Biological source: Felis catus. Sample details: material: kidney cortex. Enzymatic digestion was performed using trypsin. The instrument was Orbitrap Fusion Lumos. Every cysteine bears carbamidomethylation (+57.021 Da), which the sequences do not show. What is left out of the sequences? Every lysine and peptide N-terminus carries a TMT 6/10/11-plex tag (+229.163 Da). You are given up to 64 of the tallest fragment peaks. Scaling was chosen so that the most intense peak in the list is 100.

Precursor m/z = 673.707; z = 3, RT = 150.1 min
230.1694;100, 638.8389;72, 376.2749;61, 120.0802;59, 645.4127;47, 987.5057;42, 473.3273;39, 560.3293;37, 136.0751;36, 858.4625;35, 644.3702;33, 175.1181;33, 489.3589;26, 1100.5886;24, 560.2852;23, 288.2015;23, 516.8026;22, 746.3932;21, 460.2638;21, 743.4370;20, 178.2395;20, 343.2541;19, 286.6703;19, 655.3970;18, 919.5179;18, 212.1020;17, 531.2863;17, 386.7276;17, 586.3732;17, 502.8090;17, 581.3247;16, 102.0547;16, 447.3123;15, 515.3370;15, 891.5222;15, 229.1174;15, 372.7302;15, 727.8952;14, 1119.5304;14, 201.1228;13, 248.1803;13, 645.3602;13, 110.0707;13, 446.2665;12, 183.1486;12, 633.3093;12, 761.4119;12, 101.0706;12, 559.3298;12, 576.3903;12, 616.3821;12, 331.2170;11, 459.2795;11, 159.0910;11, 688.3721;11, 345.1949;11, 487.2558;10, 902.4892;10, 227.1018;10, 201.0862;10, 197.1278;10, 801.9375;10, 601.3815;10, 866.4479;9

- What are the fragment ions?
  175.12 y1 +R
288.20 y2 +I
531.29 y4 +NE
644.37 y5 +L
743.44 y6 +V
858.46 y7 +D
987.51 y8 +E
1100.59 y9 +L
286.67 b3^2+ +RGE
386.73 b5^2+ +VT
919.52 b6 +F
460.26 b6^2+
516.80 b7^2+ +L
581.32 b8^2+ +E
638.84 b9^2+ +D
688.37 b10^2+ +V
801.94 b12^2+ +LN
866.45 b13^2+ +E
902.49 b6-NH3
891.52 a6
102.05 imm E
120.08 imm F
230.17 cleaved tag

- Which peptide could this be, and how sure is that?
  RGEVTFLEDVLNEIR
Assignment confidence: 0.99
Other possibilities: -

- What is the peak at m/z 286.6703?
  The ion b3^2+ gives the peak at m/z 286.6703; it corresponds to the first 3 residues (RGE), charge 2+.

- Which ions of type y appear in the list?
  y1, y2, y4, y5, y6, y7, y8 and y9.

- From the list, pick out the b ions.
  b3, b5, b6, b7, b8, b9, b10, b12 and b13.